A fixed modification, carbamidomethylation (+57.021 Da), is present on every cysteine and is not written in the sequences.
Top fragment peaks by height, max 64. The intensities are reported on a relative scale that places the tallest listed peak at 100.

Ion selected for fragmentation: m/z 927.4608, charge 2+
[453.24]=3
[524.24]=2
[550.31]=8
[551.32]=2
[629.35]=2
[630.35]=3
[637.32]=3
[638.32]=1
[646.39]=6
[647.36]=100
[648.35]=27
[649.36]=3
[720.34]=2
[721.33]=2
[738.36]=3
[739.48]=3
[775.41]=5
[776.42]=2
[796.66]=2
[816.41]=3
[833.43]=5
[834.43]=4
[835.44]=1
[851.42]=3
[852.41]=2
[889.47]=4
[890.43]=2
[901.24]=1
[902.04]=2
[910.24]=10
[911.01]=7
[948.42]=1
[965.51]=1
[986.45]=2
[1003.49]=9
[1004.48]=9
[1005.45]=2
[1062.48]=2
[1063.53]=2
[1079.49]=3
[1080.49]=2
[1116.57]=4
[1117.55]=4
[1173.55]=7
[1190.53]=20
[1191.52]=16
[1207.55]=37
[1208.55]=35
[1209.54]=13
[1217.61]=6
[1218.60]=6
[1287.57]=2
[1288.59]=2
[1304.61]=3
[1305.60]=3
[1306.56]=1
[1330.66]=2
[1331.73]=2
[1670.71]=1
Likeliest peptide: DFNFLTLNNQPPPGNR[Label:13C(6)15N(4)], probability 99%
PTMs: a heavy SILAC label on R16; Molecular formula: C76[13C]6H122N20[15N]4O25; Theoretical neutral mass: 1852.9096 Da; Error: -1.4 ppm; Share of listed intensity explained: 79%; Bond coverage: 10 of 15; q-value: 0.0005; Order not fixed by the main ion series: D1-N3, P13-R16
Fragment assignments: [(453.24, "y4"), (524.24, "b4"), (550.31, "y5"), (551.32, "y5 isotope"), (629.35, "y6-H2O"), (630.35, "y6-NH3"), (637.32, "b5"), (638.32, "b5 isotope"), (647.36, "y6"), (648.35, "y6 isotope"), (720.34, "b6-H2O"), (721.33, "b6-NH3"), (738.36, "b6"), (739.48, "y13 2+"), (775.41, "y7"), (776.42, "y7 isotope"), (833.43, "b7-H2O"), (851.42, "b7"), (852.41, "b7 isotope"), (889.47, "y8"), (890.43, "y8 isotope"), (948.42, "b8-NH3"), (965.51, "b8"), (1003.49, "y9"), (1062.48, "b9-NH3"), (1063.53, "b9-NH3 isotope"), (1079.49, "b9"), (1116.57, "y10"), (1190.53, "b10-NH3"), (1191.52, "b10-NH3 isotope"), (1207.55, "b10"), (1208.55, "b10 isotope"), (1217.61, "y11"), (1287.57, "b11-NH3"), (1288.59, "b11-NH3 isotope"), (1304.61, "b11"), (1305.60, "b11 isotope")]

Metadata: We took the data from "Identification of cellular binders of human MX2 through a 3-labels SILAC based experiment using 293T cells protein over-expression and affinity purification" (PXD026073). Sample origin: Homo sapiens. Recorded for this sample: strain: 293T; material: cell lysate; extract: streptavidin affinity purification. The proteins were cleaved with trypsin. What were the spectra measured on? LTQ Orbitrap Velos. Low-resolution MS/MS; allow 0.5 m/z on fragment masses.